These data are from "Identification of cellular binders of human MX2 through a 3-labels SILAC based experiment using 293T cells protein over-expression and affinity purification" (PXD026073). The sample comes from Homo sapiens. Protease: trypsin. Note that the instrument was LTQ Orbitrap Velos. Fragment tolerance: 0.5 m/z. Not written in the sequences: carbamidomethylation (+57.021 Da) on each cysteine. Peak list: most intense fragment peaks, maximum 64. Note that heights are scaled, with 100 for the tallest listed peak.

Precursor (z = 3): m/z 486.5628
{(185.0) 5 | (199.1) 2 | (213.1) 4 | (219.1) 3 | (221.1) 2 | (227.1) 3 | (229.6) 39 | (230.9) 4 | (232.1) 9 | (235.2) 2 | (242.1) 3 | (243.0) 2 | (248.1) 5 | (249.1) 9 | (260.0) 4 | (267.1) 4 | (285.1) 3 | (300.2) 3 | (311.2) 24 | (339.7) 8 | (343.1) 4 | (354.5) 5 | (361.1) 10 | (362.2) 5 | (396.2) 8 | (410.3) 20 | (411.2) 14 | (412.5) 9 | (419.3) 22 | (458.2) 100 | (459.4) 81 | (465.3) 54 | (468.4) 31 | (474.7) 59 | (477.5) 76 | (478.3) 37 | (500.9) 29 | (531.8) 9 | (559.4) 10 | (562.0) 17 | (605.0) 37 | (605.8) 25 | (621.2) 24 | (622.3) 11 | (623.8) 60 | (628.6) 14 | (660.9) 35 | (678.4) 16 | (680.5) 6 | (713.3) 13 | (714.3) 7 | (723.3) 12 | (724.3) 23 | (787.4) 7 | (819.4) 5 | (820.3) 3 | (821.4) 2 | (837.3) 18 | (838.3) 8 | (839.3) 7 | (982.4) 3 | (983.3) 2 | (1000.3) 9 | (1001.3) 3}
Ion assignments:
* 458.2 = y4
* 229.6 = y4^2+
* 605.0 = y10^2+ or b10-18^2+
* 500.9 = b8^2+
* 621.2 = y5
* 311.2 = y5^2+
* 419.3 = b7^2+
* 410.3 = b7-18^2+
* 837.3 = b7
* 622.3 = y5 isotope
* 361.1 = y3
* 249.1 = b2
* 531.8 = y9^2+
* 1000.3 = b8
* 232.1 = y2
* 396.2 = b3
* 838.3 = b7 isotope
* 819.4 = b7-18
* 343.1 = y3-18
* 1001.3 = b8 isotope
* 982.4 = b8-18
* 221.1 = a2
Peptide call: M[Oxidation]TFKSPEYPEGR
Probability: 99%
PTMs: oxidation on M1; Molecular formula: C64H96N16O21S; Intensity explained: 37%; Protein's organism: Homo sapiens; Precursor neutral mass: 1456.667 Da